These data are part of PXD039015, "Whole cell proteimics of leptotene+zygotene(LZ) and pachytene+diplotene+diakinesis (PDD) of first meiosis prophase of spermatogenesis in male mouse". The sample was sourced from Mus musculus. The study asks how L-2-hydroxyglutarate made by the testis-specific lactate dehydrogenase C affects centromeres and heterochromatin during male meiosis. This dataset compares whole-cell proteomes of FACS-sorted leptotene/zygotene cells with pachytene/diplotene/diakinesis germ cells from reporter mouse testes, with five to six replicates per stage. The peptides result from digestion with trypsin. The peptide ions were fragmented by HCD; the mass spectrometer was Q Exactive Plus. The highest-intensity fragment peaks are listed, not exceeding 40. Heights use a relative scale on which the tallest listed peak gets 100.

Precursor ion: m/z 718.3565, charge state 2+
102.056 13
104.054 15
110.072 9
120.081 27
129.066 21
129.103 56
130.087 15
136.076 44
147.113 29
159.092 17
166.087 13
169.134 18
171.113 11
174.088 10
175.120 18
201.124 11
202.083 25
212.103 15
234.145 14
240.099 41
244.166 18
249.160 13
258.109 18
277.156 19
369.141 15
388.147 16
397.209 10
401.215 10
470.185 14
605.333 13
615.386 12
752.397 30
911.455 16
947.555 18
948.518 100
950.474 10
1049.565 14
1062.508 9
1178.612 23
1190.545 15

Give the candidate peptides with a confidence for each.
EQETPVFTELSR, probability 99%

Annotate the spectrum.
a_1 at 102.056; imm(F) at 120.081; y_1 at 175.120; int LS at 201.124; b_2-18 at 240.099; b_2 at 258.109; b_3-18 at 369.141; b_4-18 at 470.185; y_5 at 605.333; y_6 at 752.397; y_8 at 948.518; y_9 at 1049.565; y_10 at 1178.612

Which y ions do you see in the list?
y1, y5, y6, y8, y9 and y10.

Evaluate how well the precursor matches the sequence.
Error -0.4 ppm vs. calculated m/z 718.3568.

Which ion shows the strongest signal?
The ion observed at m/z 948.518 is y_8. It represents the last 8 residues (PVFTELSR), charge 1+.